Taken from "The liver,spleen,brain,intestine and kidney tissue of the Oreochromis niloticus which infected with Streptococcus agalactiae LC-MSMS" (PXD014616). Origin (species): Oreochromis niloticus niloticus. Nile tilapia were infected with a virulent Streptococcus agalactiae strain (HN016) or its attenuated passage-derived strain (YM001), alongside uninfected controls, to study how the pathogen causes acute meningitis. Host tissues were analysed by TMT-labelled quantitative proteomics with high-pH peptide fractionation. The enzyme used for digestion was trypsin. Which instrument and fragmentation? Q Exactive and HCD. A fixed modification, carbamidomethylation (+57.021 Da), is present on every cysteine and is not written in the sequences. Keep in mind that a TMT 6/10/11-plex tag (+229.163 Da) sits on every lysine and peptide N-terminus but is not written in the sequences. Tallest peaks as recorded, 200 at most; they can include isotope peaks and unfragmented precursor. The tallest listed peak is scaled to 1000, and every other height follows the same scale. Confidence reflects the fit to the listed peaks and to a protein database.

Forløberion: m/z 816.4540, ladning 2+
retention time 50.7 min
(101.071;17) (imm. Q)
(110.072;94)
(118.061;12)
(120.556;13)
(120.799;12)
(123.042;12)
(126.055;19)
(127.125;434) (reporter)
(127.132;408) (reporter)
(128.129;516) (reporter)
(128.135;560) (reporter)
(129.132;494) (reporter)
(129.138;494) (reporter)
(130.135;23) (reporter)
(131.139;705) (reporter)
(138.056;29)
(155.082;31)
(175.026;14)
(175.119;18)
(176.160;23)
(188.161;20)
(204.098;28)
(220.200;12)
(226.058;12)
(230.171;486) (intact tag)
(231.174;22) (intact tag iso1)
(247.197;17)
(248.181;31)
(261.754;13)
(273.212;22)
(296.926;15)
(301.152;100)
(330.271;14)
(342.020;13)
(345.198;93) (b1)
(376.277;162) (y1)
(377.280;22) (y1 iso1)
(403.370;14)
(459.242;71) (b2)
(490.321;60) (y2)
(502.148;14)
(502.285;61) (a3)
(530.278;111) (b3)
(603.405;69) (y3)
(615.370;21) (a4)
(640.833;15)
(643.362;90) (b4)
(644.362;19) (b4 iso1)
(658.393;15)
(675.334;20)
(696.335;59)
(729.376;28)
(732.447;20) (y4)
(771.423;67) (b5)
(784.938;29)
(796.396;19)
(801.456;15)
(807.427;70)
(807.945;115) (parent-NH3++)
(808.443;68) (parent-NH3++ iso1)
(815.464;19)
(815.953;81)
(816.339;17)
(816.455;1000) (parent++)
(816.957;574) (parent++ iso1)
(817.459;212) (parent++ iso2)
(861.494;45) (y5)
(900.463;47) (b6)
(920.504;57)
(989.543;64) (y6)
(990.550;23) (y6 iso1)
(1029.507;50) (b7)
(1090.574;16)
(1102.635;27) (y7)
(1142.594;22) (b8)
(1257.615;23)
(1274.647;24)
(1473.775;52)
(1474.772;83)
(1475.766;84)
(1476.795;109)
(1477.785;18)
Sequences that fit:
#1 DNALQEELNK, 0.99
Mods: only the fixed ones; Bonds covered: 9 of 9; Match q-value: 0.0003; From protein: Actinin alpha 4 (ACTN4, A0A669F440); Protein positions: 622-631; Organism: Oreochromis niloticus; Neutral mass: 1630.893 Da; Stretches of unproven order: none